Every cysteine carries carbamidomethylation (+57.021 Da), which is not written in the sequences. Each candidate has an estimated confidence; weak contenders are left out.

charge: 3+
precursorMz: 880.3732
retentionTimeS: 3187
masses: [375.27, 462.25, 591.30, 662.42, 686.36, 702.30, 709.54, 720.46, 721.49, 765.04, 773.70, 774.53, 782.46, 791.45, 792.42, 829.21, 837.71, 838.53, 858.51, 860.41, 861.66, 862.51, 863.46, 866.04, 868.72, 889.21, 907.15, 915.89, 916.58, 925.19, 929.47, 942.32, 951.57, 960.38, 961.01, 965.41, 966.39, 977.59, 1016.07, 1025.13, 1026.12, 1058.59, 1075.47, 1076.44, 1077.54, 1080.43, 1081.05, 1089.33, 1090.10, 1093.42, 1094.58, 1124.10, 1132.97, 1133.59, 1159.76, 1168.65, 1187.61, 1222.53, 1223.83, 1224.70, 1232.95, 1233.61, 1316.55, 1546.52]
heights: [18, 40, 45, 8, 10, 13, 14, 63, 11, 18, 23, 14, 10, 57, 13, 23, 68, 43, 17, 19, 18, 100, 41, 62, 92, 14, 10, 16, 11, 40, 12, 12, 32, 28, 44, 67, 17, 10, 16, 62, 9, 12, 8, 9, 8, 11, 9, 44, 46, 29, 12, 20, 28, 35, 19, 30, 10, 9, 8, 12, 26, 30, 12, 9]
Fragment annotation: y3 at 375.27 | y4 at 462.25 | y5 at 591.30 | y12++ at 662.42 | b6 at 686.36 | y6-H2O at 702.30 | b13++ at 709.54 | y6 at 720.46 | y6 isotope at 721.49 | b14-H2O++ at 765.04 | b14++ at 773.70 | y14-H2O++ at 782.46 | y7 or y14++ at 791.45 | b15++ at 837.71 | b8 at 858.51 | y8-H2O at 860.41 | b17-H2O++ at 915.89 | b17++ at 925.19 | b9 at 929.47 | b18-H2O++ at 951.57 | b18++ at 960.38 | y9 at 965.41 | y9 isotope at 966.39 | y18++ at 977.59 | b19-H2O++ at 1016.07 | b19++ at 1025.13 | b10 at 1058.59 | y10-H2O at 1075.47 | y10-NH3 at 1076.44 | b20-H2O++ at 1080.43 | b20++ at 1089.33 | y10 at 1093.42 | y10 isotope at 1094.58 | b21-H2O++ at 1124.10 | b21++ or y21-H2O++ at 1132.97 | b22++ at 1168.65 | b11 at 1187.61 | y11 at 1222.53 | b23++ at 1232.95 | b12 at 1316.55 | b14 at 1546.52
Best candidate: KEVEAEGDAEEETEQSSAEESAER
Certainty: 99%
Modifications: none | Monoisotopic mass: 2638.1002 Da | Precursor mass error: -0.9 ppm | Backbone bonds with an ion: 16 of 23 | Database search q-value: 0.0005 | Source protein: Uncharacterized protein YGR130C (YGR130C, P53278) | Organism: Saccharomyces cerevisiae | Order not shown by the fragments: K1-E6, G7-D8

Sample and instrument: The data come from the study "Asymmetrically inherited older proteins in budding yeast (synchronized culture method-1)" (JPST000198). Source organism: Saccharomyces cerevisiae. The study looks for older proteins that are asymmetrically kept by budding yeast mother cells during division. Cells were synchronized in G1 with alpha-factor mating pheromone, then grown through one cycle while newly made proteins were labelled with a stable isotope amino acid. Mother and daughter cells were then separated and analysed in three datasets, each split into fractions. Sample conditions: material: daughter cells; treatment: alpha-factor synchronization; time: one cell cycle after G1 release; fraction: fraction 1. Digestion protease: trypsin. Source instrument: LTQ Orbitrap. The fragment scans are low resolution (about ±0.5 m/z).